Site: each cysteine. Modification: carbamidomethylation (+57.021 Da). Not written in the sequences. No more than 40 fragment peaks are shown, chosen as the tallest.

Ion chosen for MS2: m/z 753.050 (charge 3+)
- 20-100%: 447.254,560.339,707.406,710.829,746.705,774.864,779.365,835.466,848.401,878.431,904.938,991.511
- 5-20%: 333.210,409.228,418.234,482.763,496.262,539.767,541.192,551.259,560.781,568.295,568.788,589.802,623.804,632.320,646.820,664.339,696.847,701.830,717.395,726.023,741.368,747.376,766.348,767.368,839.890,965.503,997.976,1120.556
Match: no reliable match
Measured neutral mass: 2256.128 Da

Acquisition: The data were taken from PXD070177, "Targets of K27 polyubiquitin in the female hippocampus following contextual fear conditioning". Organism: Rattus norvegicus. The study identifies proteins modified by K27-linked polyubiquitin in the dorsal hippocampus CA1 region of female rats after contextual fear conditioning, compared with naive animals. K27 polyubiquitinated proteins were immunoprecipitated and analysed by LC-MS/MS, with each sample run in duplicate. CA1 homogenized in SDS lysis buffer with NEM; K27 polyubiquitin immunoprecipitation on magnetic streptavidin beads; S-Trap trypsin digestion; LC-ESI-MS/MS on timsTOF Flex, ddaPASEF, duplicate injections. The protease here was trypsin. The peptides were measured on Bruker Daltonics timsTOF series.